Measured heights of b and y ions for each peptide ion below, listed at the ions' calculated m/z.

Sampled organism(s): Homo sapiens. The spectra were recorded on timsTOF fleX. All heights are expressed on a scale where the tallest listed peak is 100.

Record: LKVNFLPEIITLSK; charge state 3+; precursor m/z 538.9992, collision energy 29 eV
687.406 42 "y12++"
803.487 14 "y7"
900.540 31 "y8"
941.545 100 "b8"
1054.630 55 "b9"

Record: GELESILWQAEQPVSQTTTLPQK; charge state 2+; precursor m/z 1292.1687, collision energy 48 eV
928.477 100 "b8"
1003.542 69 "y9"
1056.536 22 "b9"
1127.573 68 "b10"
1199.663 86 "y11"

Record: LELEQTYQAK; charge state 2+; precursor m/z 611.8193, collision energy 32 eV
738.378 53 "y6"
867.421 11 "y7"
877.430 17 "b7"
980.505 100 "y8"
1005.489 34 "b8"
1076.526 33 "b9"
1109.547 30 "y9"